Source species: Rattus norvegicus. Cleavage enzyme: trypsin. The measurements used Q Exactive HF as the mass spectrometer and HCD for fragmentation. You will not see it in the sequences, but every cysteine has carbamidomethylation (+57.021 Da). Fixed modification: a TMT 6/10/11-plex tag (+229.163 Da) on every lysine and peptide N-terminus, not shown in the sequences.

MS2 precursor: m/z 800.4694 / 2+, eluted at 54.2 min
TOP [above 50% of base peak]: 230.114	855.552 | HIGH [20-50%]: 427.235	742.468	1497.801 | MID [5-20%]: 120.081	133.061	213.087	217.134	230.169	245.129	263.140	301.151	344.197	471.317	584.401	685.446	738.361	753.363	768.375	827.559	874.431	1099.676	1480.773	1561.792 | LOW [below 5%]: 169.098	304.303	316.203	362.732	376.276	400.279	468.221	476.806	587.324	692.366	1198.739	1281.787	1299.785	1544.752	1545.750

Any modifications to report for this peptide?
No, there is none to report.

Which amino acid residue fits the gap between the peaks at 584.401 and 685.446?
For a gap of 101.045, the match is threonine (T), with residue mass 101.048.

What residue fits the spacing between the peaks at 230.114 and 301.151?
The match is alanine (A): gap 71.037, residue mass 71.037.

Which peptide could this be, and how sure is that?
VAALTGLPFVTAPN - 99%

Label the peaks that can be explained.
133.061 (y1 +N); 230.114 (y2 +P); 301.151 (y3 +A); 400.279 (b2 +VA); 471.317 (b3 +A); 584.401 (b4 +L); 685.446 (b5 +T); 742.468 (b6 +G); 855.552 (b7 +L); 1099.676 (b9 +PF); 1198.739 (b10 +V); 1299.785 (b11 +T); 213.087 (y2-NH3); 1281.787 (b11-H2O); 827.559 (a7); 169.098 (int(AP)); 217.134 (int(PF-CO)); 245.129 (int(PF)); 344.197 (int(PFV)); 120.081 (F immonium); 230.169 (cleaved tag)

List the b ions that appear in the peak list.
b2, b3, b4, b5, b6, b7, b9, b10 and b11.